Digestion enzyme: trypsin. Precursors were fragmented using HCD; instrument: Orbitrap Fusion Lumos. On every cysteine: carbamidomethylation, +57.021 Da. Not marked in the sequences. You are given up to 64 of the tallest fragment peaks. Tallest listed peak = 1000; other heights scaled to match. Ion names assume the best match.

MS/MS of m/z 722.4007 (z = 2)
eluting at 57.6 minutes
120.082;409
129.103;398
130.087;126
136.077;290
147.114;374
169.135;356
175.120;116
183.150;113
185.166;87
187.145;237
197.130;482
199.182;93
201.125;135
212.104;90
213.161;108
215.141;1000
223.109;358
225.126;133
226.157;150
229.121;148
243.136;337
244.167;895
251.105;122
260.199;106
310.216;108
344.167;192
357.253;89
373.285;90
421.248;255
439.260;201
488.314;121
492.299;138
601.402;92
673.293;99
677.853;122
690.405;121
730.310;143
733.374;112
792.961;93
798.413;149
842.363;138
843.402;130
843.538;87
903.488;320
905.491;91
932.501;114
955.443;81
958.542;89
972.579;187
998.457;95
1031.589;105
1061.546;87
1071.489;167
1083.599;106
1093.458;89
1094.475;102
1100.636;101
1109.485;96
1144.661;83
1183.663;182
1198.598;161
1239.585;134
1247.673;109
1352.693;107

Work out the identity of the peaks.
147.114 -> y1+ +K, 260.199 -> y2+ +I, 373.285 -> y3+ +L, 488.314 -> y4+ +D, 601.402 -> y5+ +I, 843.538 -> y7+ +EI, 972.579 -> y8+ +E, 1100.636 -> y9+ +Q, 1247.673 -> y10+ +M(ox), 197.130 -> b2+ +PV, 344.167 -> b3+ +M(ox), 730.310 -> b6+ +QEE, 843.402 -> b7+ +I, 129.103 -> y1-H2O+, 130.087 -> y1-NH3+, 1083.599 -> y9-NH3+, 1183.663 -> y10-CH4SO+, 169.135 -> a2+, 690.405 -> parent-CH4SO++

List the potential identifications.
PVM(ox)QEEIIDLIK (0.99)

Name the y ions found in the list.
y1, y2, y3, y4, y5, y7, y8, y9 and y10.

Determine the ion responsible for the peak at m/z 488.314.
m/z: 488.314 | Ion: y4+ | Description: the last 4 residues (DLIK), charge 1+